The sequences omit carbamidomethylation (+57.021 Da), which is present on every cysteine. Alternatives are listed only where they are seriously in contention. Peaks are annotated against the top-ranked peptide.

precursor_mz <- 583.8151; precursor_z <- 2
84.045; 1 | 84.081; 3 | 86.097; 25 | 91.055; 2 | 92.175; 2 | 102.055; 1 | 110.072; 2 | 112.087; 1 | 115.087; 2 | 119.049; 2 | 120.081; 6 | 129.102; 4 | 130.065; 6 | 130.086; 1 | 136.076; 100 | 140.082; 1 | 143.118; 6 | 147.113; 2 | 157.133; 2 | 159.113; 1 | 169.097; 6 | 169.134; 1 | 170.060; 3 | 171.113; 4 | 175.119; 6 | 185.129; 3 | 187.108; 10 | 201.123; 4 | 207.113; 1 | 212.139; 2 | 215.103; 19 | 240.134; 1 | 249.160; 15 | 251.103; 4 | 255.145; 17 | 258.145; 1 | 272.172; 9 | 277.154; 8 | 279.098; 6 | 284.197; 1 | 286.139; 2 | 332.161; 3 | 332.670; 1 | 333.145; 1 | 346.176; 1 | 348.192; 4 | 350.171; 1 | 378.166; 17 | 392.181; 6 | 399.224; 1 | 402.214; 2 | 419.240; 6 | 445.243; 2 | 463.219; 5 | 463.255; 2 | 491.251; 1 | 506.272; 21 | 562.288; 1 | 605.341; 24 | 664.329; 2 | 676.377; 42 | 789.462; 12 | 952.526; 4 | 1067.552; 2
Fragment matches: 86.097 -> immonium L/I, 112.087 -> immonium R-NH3, 120.081 -> immonium F, 136.076 -> immonium Y, 143.118 -> internal-AV-CO, 157.133 -> internal-LA-CO, 171.113 -> internal-AV, 175.119 -> y1, 185.129 -> internal-LA, 187.108 -> a2, 215.103 -> b2, 240.134 -> internal-AVS-H2O, 249.160 -> internal-YL-CO, 251.103 -> internal-DY-CO, 255.145 -> y2-NH3, 258.145 -> internal-AVS, 272.172 -> y2, 277.154 -> internal-YL, 279.098 -> internal-DY, 284.197 -> internal-LAV, 332.161 -> internal-SFP, 348.192 -> internal-YLA, 350.171 -> a3, 378.166 -> b3, 392.181 -> internal-DYL, 402.214 -> y3-NH3, 419.240 -> y3, 463.219 -> internal-DYLA, 463.255 -> a4, 491.251 -> b4, 506.272 -> y4, 562.288 -> b5, 605.341 -> y5, 676.377 -> y6, 789.462 -> y7, 952.526 -> y8, 1067.552 -> y9
Proposed sequence: VDYLAVSFPR
Confidence in the match: secure, 99%
Mods: none | Molecular formula: C55H83N13O15 | Monoisotopic mass: 1165.6132 Da | Error: +2.1 ppm | Explained intensity: 87% | Cleavages seen: 9 of 9 | Protein: Pyruvate kinase (pykA, B6ERK0) | Taxon: Aliivibrio salmonicida | Order not fixed by the main ion series: none

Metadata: This sample is of Aliivibrio salmonicida LFI1238 origin. Experimental condition: strain: LFI1238; medium: minimal medium with 1% beta-chitin as sole carbon source; time: mid-exponential phase. Enzyme: trypsin. Instrument: Q Exactive, HCD.